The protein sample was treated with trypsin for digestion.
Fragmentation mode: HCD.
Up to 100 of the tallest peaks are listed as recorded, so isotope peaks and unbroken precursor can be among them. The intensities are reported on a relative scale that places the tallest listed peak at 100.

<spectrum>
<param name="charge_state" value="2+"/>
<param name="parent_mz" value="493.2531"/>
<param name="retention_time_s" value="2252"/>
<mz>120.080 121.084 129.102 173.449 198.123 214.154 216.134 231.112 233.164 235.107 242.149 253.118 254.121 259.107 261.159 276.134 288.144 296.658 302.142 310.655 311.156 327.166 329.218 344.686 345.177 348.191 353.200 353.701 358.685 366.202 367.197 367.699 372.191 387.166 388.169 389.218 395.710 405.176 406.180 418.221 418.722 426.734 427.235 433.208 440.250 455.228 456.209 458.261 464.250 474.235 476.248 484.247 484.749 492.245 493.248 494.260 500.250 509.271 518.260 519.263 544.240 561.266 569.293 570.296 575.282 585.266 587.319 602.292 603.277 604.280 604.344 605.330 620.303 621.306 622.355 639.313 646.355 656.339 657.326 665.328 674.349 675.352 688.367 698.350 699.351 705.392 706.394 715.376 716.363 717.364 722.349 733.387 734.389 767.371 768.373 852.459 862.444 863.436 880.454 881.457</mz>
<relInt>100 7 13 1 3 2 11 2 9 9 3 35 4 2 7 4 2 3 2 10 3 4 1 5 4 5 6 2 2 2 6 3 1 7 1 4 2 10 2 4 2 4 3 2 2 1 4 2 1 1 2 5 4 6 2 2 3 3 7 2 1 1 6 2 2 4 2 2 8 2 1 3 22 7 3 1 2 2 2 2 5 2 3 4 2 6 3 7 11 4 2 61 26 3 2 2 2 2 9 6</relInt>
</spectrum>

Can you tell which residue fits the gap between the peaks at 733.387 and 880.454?
The step is 147.067; phenylalanine (F) has residue mass 147.068 and matches it.

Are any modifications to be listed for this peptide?
Negative.

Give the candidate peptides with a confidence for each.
{"SKEFQLFS": "strong"}

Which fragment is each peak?
- 120.08: imm F
- 121.08: imm F isotope
- 198.12: b2-H2O
- 214.15: internal-QL-CO
- 216.13: b2
- 233.16: internal-LF-CO
- 235.11: y2-H2O
- 242.15: internal-QL
- 253.12: y2
- 254.12: y2 isotope
- 261.16: internal-LF
- 276.13: internal-FQ
- 302.14: b5-NH3(2+)
- 310.66: b5(2+)
- 311.16: b5(2+) isotope
- 327.17: b3-H2O
- 345.18: b3
- 348.19: y3-H2O
- 358.69: b6-NH3(2+)
- 366.20: y3
- 367.20: b6(2+)
- 367.70: b6(2+) isotope
- 387.17: internal-EFQ-H2O
- 388.17: internal-EFQ-H2O isotope
- 389.22: internal-FQL
- 405.18: internal-EFQ
- 406.18: internal-EFQ isotope
- 474.24: b4-H2O
- 476.25: y4-H2O
- 484.25: precursor-H2O(2+)
- 484.75: precursor-H2O(2+) isotope
- 518.26: internal-EFQL
- 519.26: internal-EFQL isotope
- 602.29: b5-H2O
- 603.28: b5-NH3
- 604.28: b5-NH3 isotope
- 620.30: b5
- 621.31: b5 isotope
- 705.39: a6
- 706.39: a6 isotope
- 715.38: b6-H2O
- 716.36: b6-NH3
- 717.36: b6-NH3 isotope
- 733.39: b6
- 734.39: b6 isotope
- 852.46: a7
- 862.44: b7-H2O
- 863.44: b7-NH3
- 880.45: b7
- 881.46: b7 isotope

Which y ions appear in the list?
y2 and y3.

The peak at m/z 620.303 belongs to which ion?
mz=620.303; ion=b5; description=the first 5 residues (SKEFQ), charge 1+

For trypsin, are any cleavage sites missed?
n = 1; after K2.

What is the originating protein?
Serotransferrin (TF, P02787, Homo sapiens), residues 298 to 305 (not unique: other genes encoding it, 2).